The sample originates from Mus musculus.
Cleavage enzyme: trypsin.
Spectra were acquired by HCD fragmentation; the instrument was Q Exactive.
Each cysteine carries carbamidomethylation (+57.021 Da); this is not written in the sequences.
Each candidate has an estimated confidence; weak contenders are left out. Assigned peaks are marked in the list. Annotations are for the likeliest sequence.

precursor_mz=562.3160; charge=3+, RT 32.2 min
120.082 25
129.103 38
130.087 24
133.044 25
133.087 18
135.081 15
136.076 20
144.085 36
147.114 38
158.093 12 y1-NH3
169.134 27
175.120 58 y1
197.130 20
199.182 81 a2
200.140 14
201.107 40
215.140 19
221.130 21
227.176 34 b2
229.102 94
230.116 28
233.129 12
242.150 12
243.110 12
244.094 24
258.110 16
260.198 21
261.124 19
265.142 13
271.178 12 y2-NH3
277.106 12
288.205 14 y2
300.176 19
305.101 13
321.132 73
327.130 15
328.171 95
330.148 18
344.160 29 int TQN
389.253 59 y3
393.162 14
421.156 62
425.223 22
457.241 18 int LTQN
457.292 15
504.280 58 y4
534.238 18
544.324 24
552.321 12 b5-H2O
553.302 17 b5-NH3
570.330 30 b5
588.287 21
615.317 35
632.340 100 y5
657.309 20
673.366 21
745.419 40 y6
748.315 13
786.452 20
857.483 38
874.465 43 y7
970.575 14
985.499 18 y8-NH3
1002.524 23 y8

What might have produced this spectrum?
ILTQNIQEIQDTIR
Confidence: 99%

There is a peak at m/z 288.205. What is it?
The peak at m/z 288.205 is assigned to y2, which represents the last 2 residues (IR), charge 1+.